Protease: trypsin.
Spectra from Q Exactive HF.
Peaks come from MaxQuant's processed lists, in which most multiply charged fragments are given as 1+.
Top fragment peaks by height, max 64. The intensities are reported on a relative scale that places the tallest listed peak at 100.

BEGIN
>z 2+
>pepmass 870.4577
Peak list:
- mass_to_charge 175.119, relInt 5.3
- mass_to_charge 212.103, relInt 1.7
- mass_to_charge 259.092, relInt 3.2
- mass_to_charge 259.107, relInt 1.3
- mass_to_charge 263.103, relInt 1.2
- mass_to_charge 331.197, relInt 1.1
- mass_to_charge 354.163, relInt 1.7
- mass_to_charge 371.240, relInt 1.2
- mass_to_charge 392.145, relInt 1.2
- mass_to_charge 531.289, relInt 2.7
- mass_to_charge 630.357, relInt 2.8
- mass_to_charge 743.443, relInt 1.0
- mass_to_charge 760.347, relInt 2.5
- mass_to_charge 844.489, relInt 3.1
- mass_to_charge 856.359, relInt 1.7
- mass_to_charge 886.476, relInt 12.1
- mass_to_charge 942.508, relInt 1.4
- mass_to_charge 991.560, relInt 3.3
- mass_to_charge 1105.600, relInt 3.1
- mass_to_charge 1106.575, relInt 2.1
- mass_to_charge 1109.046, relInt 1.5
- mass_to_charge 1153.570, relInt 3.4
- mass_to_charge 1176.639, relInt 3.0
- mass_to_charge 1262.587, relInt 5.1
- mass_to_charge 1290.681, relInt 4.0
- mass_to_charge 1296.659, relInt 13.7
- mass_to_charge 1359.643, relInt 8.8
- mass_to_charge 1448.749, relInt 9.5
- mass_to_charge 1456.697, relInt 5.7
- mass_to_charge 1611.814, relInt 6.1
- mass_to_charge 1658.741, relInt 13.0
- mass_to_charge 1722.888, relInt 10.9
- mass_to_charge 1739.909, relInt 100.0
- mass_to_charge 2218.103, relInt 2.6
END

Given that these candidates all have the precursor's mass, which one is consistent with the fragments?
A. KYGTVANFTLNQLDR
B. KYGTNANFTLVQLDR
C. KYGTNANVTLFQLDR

Choose B, KYGTNANFTLVQLDR.

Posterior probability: 99%
Peak labels:
m/z 175.119: y1
m/z 531.289: y4
m/z 630.357: y5
m/z 743.443: y6
m/z 844.489: y7
m/z 991.560: y8
m/z 1105.600: y9
m/z 1176.639: y10
m/z 1290.681: y11
m/z 1448.749: y13
m/z 1611.814: y14
m/z 1739.909: precursor